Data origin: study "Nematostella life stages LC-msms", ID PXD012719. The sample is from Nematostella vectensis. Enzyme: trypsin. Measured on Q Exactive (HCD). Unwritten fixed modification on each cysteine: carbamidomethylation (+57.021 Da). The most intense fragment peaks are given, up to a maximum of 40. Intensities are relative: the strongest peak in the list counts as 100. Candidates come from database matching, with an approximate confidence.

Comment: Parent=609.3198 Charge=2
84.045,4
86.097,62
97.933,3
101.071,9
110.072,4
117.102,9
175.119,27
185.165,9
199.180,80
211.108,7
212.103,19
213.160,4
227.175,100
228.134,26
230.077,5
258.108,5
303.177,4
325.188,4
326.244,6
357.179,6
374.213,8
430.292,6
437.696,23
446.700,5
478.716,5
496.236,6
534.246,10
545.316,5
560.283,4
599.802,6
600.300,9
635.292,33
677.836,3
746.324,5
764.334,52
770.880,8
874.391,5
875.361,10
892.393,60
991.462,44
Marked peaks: 84.045 is E-H2O immonium | 86.097 is L/I immonium | 101.071 is Q immonium | 175.119 is y1 | 185.165 is int. LV-CO | 199.180 is a2 | 213.160 is int. LV | 227.175 is b2 | 228.134 is int. VQ | 258.108 is int. QE | 303.177 is y2 | 326.244 is b3 | 357.179 is int. VQE | 374.213 is y3 | 437.696 is y7-H2O++ | 446.700 is y7++ | 496.236 is y8++ | 534.246 is y4 | 635.292 is y5 | 746.324 is y6-H2O | 764.334 is y6 | 874.391 is y7-H2O | 875.361 is y7-NH3 | 892.393 is y7 | 991.462 is y8
Proposed peptide: LLVQETCAQR - very strong
Elemental formula: C50H88N16O17S
Calculated mass: 1216.6234 Da
Error: +1.3 ppm
Share of listed intensity explained: 86%
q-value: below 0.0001
Observed mass: 1216.625 Da
Stretches of unproven order: none